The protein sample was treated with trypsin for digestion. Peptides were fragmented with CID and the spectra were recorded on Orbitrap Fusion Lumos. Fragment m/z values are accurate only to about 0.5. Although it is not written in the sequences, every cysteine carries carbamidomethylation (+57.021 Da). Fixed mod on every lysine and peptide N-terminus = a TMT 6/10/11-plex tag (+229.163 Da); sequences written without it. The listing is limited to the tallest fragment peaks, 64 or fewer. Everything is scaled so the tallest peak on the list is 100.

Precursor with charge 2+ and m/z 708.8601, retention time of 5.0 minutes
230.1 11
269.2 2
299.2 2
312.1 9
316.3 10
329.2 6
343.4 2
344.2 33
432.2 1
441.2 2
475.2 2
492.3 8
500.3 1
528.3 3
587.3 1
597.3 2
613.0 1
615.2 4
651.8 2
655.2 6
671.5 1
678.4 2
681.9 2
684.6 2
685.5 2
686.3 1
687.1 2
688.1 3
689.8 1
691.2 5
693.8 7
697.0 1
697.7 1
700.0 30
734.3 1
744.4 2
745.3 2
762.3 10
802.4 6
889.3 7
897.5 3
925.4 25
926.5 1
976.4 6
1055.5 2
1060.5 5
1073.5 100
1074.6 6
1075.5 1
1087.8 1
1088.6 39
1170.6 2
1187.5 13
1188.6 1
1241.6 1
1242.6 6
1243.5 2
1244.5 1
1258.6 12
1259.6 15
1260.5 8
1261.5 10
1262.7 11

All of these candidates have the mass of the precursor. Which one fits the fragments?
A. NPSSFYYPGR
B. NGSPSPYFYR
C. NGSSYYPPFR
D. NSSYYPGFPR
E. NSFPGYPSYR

A.

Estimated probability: 99%
Assigned peaks:
  312.1 y3-NH3+
  316.3 a1+
  329.2 y3+
  344.2 b1+
  475.2 y4-NH3+
  492.3 y4+
  528.3 b3+
  615.2 b4+
  655.2 y5+
  700.0 p-H2O++
  745.3 b5-NH3+
  762.3 b5+
  802.4 y6+
  889.3 y7+
  897.5 a6+
  925.4 b6+
  926.5 b6+ iso1
  976.4 y8+
  1060.5 a7+
  1073.5 y9+
  1074.6 y9+ iso1
  1088.6 b7+
  1242.6 b9+
  1243.5 b9+ iso1